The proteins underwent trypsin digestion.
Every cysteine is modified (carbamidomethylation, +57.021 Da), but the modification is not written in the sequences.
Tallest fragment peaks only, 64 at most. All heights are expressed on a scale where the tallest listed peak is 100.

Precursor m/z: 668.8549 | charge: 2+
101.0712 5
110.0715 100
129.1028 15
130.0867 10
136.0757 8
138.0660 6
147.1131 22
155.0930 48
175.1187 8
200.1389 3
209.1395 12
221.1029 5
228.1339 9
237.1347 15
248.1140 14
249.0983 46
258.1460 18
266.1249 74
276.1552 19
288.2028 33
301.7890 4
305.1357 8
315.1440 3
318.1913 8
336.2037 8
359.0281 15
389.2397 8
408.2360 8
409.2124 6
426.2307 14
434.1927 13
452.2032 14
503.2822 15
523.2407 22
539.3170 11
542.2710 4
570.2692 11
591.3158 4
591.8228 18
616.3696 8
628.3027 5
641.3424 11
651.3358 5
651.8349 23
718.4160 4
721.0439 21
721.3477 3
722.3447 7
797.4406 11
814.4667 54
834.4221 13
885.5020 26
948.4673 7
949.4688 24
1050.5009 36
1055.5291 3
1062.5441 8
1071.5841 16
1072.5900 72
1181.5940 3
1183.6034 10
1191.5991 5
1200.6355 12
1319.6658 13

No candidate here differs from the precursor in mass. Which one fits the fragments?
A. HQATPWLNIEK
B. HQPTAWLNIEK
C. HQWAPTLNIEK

Result: C, HQWAPTLNIEK.

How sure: confident
Annotated peaks: 101.0712 immonium Q, 110.0715 immonium H, 129.1028 y1-H2O, 130.0867 y1-NH3, 147.1131 y1, 200.1389 int. LN-CO, 228.1339 int. LN, 248.1140 b2-H2O, 249.0983 b2-NH3, 258.1460 y2-H2O, 266.1249 b2, 276.1552 y2, 315.1440 int. QW, 389.2397 y3, 434.1927 b3-H2O, 452.2032 b3, 503.2822 y4, 523.2407 b4, 539.3170 int. PTLNI, 591.3158 y10-H2O(2+), 616.3696 y5, 721.3477 b6, 797.4406 y7-NH3, 814.4667 y7, 834.4221 b7, 885.5020 y8, 948.4673 b8, 1071.5841 y9